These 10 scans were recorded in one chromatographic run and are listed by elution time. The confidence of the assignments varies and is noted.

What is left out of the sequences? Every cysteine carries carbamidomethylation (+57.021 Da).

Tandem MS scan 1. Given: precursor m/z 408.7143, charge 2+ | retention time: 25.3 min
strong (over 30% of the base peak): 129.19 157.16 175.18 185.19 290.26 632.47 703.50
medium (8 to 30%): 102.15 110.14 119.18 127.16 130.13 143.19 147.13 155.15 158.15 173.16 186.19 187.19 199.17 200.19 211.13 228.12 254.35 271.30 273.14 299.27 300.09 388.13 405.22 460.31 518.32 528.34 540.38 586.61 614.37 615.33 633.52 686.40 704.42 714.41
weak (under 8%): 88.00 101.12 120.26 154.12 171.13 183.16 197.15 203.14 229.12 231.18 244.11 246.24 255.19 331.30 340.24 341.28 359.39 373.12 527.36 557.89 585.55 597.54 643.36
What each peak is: [(157.16, "a2"), (175.18, "y1"), (185.19, "b2"), (271.30, "a3"), (290.26, "y2"), (299.27, "b3"), (405.22, "y3"), (518.32, "y4"), (527.36, "b5"), (614.37, "y5-H2O or a6"), (632.47, "y5"), (633.52, "y5 iso1"), (686.40, "y6-NH3"), (703.50, "y6"), (704.42, "y6 iso1")]
Peptide: IANIDDR (near certain, 99%)
Modifications: none
Cleavages seen: 6 of 6
Stretches of unproven order: none

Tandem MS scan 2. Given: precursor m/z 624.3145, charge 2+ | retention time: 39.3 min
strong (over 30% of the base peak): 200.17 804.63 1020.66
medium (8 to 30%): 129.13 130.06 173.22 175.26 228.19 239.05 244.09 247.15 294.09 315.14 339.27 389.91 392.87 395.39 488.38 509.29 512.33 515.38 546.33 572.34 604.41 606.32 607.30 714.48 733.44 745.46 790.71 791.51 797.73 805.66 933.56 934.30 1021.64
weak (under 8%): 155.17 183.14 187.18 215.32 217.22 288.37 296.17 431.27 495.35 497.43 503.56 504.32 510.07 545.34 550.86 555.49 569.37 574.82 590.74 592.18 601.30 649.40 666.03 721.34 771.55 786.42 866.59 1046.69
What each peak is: [(175.26, "y1"), (200.17, "a2"), (228.19, "b2"), (288.37, "y2"), (315.14, "b3"), (497.43, "b5-H2O"), (515.38, "b5"), (604.41, "y5"), (733.44, "y6"), (786.42, "y7-H2O"), (804.63, "y7"), (805.66, "y7 iso1"), (933.56, "y8"), (1020.66, "y9"), (1021.64, "y9 iso1")]
Peptide: NLSEAEQSTLR (near certain, 99%)
Modifications: none
Cleavages seen: 7 of 10
Stretches of unproven order: N1-L2, Q7-T9

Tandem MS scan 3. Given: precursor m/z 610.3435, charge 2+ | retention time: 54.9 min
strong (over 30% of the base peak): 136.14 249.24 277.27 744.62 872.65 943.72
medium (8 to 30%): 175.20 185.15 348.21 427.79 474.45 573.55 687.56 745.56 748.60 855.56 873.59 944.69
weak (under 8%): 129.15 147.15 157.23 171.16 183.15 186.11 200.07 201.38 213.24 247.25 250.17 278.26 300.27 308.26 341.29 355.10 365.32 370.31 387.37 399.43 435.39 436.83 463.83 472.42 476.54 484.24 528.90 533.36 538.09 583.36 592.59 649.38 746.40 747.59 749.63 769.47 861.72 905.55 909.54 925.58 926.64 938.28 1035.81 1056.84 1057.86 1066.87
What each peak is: [(157.23, "y1-H2O"), (175.20, "y1"), (249.24, "a2"), (277.27, "b2"), (348.21, "b3"), (370.31, "y3-NH3"), (387.37, "y3"), (427.79, "y8-H2O++"), (472.42, "y9++"), (474.45, "y4"), (528.90, "y10++"), (533.36, "b5"), (573.55, "y5"), (687.56, "y6"), (744.62, "y7"), (745.56, "y7 iso1"), (855.56, "y8-NH3"), (872.65, "y8"), (873.59, "y8 iso1"), (925.58, "y9-H2O"), (926.64, "y9-NH3"), (943.72, "y9"), (944.69, "y9 iso1"), (1056.84, "y10")]
Peptide: YLAQGNVSLVR (near certain, 99%)
Modifications: none
Cleavages seen: 9 of 10
Stretches of unproven order: L9-V10

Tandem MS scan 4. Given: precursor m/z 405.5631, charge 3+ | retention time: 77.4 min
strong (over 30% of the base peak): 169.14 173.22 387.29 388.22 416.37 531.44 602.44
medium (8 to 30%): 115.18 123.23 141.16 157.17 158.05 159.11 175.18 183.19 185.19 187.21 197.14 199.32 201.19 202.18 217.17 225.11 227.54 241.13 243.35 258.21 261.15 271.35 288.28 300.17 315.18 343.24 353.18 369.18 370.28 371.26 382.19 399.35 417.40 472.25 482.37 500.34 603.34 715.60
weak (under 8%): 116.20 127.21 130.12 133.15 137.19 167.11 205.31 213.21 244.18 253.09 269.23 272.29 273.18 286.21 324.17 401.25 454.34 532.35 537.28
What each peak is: [(157.17, "y1-H2O"), (173.22, "a2"), (175.18, "y1"), (183.19, "b2-H2O"), (201.19, "b2"), (258.21, "b3"), (288.28, "y2"), (387.29, "b4"), (399.35, "y3-NH3"), (416.37, "y3"), (417.40, "y3 iso1"), (482.37, "b5-H2O"), (500.34, "b5"), (531.44, "y4"), (532.35, "y4 iso1"), (602.44, "y5"), (603.34, "y5 iso1"), (715.60, "y6")]
Peptide: TVGELLADQLR (near certain, 99%)
Modifications: none
Cleavages seen: 9 of 10
Stretches of unproven order: T1-V2

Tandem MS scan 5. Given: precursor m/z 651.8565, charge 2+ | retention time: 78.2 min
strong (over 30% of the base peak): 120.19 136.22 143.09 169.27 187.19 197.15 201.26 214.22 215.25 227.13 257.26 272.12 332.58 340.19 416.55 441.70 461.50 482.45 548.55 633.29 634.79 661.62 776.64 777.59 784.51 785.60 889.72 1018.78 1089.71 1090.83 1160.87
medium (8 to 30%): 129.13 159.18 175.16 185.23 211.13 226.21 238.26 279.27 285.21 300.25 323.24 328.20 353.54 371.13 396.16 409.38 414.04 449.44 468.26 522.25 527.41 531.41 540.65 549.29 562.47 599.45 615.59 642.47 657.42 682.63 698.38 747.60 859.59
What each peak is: [(136.22, "immonium Y"), (214.22, "b3"), (285.21, "b4"), (527.41, "b6"), (531.41, "y4-NH3"), (548.55, "y4"), (642.47, "b7"), (661.62, "y5"), (776.64, "y6"), (777.59, "y6 iso1"), (889.72, "y7"), (1018.78, "y8"), (1089.71, "y9"), (1160.87, "y10")]
Peptide: AAAAELDIPLYR (near certain, 99%)
Modifications: none
Cleavages seen: 7 of 11
Stretches of unproven order: P9-R12

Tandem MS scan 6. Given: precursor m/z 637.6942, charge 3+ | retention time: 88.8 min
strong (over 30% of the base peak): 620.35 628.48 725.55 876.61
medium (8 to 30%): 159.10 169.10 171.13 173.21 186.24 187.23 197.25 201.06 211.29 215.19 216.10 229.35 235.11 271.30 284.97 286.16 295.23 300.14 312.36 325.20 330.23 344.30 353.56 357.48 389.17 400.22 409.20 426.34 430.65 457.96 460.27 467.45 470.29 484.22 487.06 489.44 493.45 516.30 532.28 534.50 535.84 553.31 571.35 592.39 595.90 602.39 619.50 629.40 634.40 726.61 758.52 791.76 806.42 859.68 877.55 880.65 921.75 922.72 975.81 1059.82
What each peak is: [(235.11, "b2"), (271.30, "y2-NH3"), (484.22, "y4"), (571.35, "y5"), (628.48, "y6"), (629.40, "y6 iso1"), (725.55, "y7"), (726.61, "y7 iso1"), (758.52, "b7-H2O"), (921.75, "y9")]
Peptide: YAAQQTLTLPVPGSPVLR (very likely, 90%)
Modifications: none
Cleavages seen: 6 of 17
Stretches of unproven order: Y1-A2, A3-L9, P10-V11, P15-R18

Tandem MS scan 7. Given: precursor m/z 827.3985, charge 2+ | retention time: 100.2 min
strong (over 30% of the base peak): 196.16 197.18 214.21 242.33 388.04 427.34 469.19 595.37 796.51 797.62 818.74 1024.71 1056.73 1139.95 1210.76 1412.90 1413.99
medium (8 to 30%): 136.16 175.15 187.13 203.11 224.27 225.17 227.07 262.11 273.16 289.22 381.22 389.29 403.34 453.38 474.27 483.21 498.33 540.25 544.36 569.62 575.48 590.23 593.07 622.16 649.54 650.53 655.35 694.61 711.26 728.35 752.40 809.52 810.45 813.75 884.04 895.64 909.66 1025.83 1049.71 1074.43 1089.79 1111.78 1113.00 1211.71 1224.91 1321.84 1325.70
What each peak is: [(175.15, "y1"), (214.21, "a2"), (224.27, "b2-H2O"), (242.33, "b2"), (289.22, "y2"), (427.34, "b4-NH3"), (498.33, "b5-NH3"), (649.54, "y5"), (728.35, "b7-NH3"), (796.51, "y6"), (797.62, "y6 iso1"), (818.74, "precursor-H2O++"), (909.66, "y7"), (1024.71, "y8"), (1025.83, "y8 iso1"), (1139.95, "y9"), (1210.76, "y10"), (1211.71, "y10 iso1"), (1325.70, "y11"), (1412.90, "y12"), (1413.99, "y12 iso1")]
Peptide: QLSDADDIFNFVNR (near certain, 99%)
Modifications: none
Cleavages seen: 10 of 13
Stretches of unproven order: Q1-L2, N10-V12

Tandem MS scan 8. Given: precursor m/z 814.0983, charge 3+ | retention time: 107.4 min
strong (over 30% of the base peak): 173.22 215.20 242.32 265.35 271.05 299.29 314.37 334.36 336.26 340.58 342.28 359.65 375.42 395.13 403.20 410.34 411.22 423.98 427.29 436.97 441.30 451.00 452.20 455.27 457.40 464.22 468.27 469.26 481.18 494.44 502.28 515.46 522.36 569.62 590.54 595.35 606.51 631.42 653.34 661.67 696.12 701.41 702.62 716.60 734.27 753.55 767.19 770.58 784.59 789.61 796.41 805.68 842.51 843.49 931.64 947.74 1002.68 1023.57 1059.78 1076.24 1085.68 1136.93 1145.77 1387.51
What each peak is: [(215.20, "b2"), (590.54, "y6"), (661.67, "y7"), (789.61, "y8"), (931.64, "y10"), (1002.68, "y11"), (1059.78, "y12")]
Peptide: TLATPDLQAATQAVGAAAQAGLSSAR (very likely, 90%)
Modifications: none
Cleavages seen: 7 of 25
Stretches of unproven order: T1-L2, A3-V14, G21-R26

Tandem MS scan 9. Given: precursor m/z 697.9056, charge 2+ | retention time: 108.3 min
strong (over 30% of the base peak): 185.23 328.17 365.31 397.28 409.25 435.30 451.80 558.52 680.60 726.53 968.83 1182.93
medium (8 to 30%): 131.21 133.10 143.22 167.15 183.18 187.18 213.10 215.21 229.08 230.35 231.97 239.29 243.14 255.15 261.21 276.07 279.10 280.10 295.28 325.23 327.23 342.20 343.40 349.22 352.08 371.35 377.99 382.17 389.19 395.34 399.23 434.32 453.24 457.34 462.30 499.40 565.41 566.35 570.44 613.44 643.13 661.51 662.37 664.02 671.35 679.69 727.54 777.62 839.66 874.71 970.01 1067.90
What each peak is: [(185.23, "a2"), (213.10, "b2"), (328.17, "b3"), (409.25, "b4-H2O"), (499.40, "y4-NH3"), (726.53, "y6"), (727.54, "y6 iso1"), (839.66, "y7"), (968.83, "y8"), (970.01, "y8 iso1"), (1067.90, "y9"), (1182.93, "y10")]
Peptide: VLDVELPLPFPR (very likely, 90%)
Modifications: none
Cleavages seen: 5 of 11
Stretches of unproven order: V1-L2, P7-R12

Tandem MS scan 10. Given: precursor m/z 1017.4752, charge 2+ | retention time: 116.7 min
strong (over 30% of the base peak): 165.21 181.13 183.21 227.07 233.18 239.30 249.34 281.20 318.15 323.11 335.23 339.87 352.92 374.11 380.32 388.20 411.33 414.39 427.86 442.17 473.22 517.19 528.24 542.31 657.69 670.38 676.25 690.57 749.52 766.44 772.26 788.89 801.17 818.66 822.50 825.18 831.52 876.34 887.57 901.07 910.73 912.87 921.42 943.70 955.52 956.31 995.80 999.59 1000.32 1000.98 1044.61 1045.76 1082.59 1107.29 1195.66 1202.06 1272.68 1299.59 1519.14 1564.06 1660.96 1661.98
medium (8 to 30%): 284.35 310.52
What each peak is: [(183.21, "a2"), (657.69, "b6"), (912.87, "y16++"), (1564.06, "y14"), (1660.96, "y15"), (1661.98, "y15 iso1")]
Peptide: LPYPDASFDAVTCAFGFR (toss-up, 60%)

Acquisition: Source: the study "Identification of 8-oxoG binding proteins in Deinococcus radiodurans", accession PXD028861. Sample species: Deinococcus radiodurans R1 = ATCC 13939 = DSM 20539. Conditions of this sample: strain: R1 (ATCC 13939); material: whole-cell lysate; genotype: wild type; treatment: 8-oxoG-modified RNA bait; medium: TGY; time: harvested at OD600 0.8; extract: RNA affinity pull-down eluate. For digestion, trypsin was used. Fragmentation type: HCD. Fragments were measured at unit resolution, so match them within 0.5 m/z.